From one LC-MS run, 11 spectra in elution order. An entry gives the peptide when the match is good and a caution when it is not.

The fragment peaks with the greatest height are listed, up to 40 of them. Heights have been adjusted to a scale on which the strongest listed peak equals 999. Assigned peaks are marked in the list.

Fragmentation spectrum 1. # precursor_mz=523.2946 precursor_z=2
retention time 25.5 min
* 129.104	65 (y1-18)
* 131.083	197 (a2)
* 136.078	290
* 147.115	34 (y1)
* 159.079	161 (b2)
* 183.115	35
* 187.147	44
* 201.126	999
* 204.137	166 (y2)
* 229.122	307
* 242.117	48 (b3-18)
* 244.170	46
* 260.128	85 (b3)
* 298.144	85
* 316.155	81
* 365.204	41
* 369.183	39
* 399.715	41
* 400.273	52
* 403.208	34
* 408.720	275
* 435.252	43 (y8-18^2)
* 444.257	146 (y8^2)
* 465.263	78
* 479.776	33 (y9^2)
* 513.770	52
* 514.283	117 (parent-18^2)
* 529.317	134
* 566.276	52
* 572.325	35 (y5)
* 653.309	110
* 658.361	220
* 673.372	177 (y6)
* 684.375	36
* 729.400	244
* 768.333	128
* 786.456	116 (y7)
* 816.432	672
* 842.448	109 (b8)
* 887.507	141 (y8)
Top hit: SATLTRPDGK, probability 99%

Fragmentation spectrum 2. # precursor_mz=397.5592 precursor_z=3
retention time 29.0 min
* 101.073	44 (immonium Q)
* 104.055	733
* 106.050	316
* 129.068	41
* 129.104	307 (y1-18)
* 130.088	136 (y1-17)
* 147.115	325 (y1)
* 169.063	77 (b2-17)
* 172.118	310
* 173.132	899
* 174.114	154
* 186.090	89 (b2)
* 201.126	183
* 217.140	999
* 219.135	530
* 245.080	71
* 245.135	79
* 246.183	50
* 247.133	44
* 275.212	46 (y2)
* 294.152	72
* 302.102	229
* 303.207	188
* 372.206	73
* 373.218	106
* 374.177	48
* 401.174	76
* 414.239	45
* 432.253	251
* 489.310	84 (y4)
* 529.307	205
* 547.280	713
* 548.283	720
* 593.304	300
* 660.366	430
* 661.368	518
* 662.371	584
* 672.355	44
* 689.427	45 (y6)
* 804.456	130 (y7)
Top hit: GQSIDTVDVKK with an M+1 precursor, probability 90%

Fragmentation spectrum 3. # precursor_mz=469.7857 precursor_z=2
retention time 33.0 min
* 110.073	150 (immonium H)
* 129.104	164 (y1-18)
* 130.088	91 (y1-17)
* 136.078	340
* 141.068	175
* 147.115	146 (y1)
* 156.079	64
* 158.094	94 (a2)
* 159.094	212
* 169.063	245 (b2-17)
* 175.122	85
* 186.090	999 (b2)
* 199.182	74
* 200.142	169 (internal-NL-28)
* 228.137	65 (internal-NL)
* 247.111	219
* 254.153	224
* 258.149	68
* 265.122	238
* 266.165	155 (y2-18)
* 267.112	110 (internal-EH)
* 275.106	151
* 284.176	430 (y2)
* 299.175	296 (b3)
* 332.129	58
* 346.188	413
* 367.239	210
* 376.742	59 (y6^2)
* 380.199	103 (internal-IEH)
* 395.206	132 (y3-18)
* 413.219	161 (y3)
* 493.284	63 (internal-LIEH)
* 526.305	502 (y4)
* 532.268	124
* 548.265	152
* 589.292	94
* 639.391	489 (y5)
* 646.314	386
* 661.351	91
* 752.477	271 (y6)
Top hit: ANLLIEHK with an M+1 precursor, probability 99%

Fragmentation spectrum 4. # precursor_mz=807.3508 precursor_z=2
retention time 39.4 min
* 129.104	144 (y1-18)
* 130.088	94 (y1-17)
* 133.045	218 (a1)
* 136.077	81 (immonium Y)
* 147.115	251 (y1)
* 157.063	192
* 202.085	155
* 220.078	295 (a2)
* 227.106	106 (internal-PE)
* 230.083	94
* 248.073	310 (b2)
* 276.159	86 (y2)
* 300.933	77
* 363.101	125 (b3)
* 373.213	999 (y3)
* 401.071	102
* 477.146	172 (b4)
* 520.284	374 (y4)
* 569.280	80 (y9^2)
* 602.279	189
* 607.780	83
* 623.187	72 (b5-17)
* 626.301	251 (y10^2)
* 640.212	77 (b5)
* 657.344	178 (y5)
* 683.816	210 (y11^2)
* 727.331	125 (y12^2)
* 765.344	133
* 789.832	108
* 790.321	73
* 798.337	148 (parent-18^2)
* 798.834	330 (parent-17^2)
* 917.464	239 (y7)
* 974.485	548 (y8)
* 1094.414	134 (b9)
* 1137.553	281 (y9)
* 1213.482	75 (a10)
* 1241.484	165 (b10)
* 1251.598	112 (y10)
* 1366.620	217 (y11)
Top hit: C[+57.0215]SN[+0.9840]NYGPYHFPEK, probability 99%

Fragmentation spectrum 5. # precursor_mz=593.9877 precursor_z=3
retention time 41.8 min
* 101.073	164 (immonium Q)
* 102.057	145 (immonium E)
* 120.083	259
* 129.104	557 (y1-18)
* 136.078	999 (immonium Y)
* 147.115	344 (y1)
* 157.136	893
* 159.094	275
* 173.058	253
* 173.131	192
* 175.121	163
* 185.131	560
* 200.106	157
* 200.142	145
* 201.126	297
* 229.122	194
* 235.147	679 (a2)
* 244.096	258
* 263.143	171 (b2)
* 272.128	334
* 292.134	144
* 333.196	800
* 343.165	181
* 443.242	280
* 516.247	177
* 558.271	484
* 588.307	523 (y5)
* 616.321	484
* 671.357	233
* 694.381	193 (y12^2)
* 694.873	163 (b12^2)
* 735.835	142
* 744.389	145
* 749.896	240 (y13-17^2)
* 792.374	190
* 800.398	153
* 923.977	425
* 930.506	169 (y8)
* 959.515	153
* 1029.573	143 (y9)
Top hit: VYQNLMVDVKPTNEK with an M+2 precursor, probability 90%

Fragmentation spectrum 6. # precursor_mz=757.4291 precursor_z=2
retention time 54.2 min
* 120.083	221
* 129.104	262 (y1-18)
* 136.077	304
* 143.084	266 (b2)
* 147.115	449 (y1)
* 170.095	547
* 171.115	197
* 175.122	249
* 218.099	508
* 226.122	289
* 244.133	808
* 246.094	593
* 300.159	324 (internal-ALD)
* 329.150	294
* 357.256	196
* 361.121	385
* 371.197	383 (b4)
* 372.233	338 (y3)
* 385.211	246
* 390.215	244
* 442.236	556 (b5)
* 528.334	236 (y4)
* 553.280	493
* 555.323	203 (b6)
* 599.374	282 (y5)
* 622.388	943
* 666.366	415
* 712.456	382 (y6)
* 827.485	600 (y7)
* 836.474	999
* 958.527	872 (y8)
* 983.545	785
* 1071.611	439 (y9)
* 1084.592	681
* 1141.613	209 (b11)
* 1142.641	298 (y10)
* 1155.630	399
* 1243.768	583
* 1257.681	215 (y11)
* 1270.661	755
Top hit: AALDALMDIARPQK with an M+1 precursor, probability 99%

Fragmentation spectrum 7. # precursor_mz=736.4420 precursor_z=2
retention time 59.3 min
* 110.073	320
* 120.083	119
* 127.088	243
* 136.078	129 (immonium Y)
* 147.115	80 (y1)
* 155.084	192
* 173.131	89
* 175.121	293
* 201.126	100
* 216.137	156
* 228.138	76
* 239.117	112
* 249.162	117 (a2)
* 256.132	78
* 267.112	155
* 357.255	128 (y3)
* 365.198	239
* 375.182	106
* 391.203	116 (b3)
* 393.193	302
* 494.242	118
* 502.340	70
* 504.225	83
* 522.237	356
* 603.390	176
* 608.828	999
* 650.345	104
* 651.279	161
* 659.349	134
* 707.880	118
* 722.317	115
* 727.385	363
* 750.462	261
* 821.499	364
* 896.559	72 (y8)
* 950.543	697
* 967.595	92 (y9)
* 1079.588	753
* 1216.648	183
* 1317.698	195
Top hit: YLNLAIDTPIPLK with an M+1 precursor, probability 65%; none of these, probability 35%

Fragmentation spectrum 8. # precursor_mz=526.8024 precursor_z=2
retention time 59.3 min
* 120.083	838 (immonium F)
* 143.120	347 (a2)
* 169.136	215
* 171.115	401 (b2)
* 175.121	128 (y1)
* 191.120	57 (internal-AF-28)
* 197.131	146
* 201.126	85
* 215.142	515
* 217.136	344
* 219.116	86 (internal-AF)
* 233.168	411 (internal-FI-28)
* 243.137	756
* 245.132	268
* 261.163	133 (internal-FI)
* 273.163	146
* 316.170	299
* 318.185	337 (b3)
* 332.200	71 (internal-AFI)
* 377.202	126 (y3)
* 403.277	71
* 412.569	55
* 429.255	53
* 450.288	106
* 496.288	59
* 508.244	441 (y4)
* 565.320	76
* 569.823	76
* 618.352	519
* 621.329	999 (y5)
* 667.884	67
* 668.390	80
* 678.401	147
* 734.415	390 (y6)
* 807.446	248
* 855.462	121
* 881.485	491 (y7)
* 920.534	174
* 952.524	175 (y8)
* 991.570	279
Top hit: VAFILMMAR with an M+1 precursor, probability 99%

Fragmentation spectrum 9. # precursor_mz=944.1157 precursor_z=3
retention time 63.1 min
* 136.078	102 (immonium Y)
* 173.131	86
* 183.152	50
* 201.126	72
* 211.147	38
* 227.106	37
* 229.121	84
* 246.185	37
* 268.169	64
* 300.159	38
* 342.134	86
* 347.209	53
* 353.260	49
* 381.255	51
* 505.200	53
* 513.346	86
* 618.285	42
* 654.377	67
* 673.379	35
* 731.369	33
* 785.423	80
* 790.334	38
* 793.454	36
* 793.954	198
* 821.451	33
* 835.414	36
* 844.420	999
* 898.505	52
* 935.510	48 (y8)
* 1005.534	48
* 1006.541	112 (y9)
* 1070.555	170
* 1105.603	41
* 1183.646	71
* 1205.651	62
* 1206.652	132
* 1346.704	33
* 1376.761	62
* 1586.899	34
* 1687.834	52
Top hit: EIDTHPENMDSYYNLATMLMLAQK with an M+2 precursor, probability 40%; EIDTHPENMDSYYN[+0.9840]LATMLMLAQK with an M+1 precursor, probability 10%; EIDTHPEN[+0.9840]MDSYYNLATMLMLAQK with an M+1 precursor, probability 10%; none of these, probability 40%
The extra dalton could be deamidation or an isotope peak.

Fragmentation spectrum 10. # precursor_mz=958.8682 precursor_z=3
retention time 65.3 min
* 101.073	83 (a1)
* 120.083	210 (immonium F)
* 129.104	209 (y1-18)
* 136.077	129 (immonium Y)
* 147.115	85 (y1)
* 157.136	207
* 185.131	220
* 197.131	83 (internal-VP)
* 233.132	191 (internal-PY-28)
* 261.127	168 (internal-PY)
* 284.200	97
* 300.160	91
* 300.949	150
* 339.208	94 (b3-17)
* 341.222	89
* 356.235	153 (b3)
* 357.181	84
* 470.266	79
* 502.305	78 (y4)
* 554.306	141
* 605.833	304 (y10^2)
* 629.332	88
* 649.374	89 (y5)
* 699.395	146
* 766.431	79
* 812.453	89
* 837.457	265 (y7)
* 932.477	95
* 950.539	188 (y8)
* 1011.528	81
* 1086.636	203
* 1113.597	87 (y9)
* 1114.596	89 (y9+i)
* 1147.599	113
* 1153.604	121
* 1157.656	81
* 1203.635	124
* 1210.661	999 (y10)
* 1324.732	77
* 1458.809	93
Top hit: QKVPVGYLLTDSTFIPYLSTFQNIK with an M+2 precursor, probability 90%

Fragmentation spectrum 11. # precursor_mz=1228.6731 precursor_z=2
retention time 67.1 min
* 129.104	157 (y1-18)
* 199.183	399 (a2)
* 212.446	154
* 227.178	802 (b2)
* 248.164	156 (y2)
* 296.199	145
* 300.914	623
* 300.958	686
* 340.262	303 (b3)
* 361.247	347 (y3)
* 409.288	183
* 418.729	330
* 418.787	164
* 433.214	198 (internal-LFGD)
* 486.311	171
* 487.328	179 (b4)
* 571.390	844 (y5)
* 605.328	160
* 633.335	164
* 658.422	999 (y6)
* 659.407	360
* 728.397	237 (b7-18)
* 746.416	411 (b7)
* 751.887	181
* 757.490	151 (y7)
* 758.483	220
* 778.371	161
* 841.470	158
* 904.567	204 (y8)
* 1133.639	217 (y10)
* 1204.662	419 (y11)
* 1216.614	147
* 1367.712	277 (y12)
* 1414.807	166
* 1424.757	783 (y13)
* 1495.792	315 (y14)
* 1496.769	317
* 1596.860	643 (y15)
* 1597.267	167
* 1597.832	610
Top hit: LILFGDSITAGYANDFVSPILTK with an M+1 precursor, probability 99%

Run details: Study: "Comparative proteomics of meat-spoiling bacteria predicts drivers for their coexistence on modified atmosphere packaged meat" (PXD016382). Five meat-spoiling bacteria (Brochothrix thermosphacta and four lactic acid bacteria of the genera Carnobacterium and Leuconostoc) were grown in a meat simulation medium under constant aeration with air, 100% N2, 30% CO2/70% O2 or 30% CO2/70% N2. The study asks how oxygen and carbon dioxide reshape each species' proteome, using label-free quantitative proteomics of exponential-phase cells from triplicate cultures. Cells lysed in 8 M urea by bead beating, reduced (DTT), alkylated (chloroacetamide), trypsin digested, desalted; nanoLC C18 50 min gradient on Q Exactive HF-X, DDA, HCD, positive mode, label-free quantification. The sample: material: bacterial cells; medium: meat simulation medium; time: exponential growth phase. Proteolytic enzyme: trypsin. The measurements used Q Exactive HF-X as the mass spectrometer and HCD for fragmentation.